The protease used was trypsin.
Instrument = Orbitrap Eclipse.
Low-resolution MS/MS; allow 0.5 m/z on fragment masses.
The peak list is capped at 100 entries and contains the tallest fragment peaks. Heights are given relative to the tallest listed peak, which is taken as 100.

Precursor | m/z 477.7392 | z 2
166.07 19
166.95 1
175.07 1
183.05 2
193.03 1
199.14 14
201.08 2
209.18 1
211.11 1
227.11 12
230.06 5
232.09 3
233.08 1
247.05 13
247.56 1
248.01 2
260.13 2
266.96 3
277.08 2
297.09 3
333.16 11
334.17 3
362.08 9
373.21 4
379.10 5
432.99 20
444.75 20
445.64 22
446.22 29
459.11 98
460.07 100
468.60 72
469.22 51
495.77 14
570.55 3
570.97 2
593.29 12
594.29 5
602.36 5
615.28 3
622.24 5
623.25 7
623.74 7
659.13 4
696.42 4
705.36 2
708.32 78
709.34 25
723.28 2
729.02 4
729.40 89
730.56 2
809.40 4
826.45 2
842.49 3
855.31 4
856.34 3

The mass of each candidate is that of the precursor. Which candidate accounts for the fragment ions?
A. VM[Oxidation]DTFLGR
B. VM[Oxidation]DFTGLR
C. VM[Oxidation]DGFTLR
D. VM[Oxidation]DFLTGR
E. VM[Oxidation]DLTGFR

Answer: D
Totals of matched b and y ions: 9 for A, 8 for B, 7 for C, 12 for D and 8 for E.

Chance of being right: 99%
Annotation:
ion	m/z
y1	175.07
b2-NH3	230.06
y2	232.09
b2	247.05
y5^2	297.09
y3	333.16
b3	362.08
y4	446.22
parent-H2O^2	468.60
y5	593.29
b5	622.24
b6-H2O	705.36
y6	708.32
y6 13C	709.34
b6	723.28
y7	855.31